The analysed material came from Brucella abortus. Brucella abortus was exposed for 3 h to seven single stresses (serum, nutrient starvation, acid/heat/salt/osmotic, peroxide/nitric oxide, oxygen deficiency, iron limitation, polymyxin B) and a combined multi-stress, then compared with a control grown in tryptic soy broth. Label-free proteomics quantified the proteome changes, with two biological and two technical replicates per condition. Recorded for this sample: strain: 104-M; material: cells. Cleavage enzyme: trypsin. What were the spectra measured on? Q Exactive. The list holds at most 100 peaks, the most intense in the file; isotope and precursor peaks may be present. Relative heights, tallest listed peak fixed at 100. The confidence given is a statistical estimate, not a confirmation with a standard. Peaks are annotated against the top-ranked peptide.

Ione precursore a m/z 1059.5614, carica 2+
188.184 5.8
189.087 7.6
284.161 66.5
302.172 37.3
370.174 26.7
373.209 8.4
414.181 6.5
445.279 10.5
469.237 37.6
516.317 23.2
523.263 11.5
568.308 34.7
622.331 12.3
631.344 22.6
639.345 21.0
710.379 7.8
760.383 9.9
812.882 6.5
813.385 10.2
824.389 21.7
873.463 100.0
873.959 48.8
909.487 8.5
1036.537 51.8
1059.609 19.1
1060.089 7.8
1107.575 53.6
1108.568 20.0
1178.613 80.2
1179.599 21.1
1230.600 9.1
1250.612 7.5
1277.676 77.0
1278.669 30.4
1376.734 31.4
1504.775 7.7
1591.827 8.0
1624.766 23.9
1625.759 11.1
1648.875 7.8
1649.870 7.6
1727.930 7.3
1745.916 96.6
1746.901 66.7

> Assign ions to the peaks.
* 445.28 = y4
* 516.32 = y5
* 631.34 = y6
* 760.38 = y7
* 873.46 = y8
* 1036.54 = y9
* 1107.58 = y10
* 1178.61 = y11
* 1277.68 = y12
* 639.35 = y12(2+)
* 1376.73 = y13
* 1591.83 = y15
* 1648.88 = y16
* 1745.92 = y17
* 189.09 = b2
* 302.17 = b3
* 373.21 = b4
* 1727.93 = y17-18
* 284.16 = b3-18
* 370.17 = PGSQ internal
* 568.31 = PGSQVV internal
* 1278.67 = y12+i
* 1649.87 = y16+i

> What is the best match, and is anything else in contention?
TSLAPGSQVVAAYLEDAGLQK (very high)
Further peaks fit a co-eluting peptide: C(+57.02)GTLIGFGPSSISQFPGGYAQNISDVGQYR, 3+, precursor 1059.51. Ions: y4 523.26, y5 622.33, y7 824.39, y11 1250.61, y15 1624.77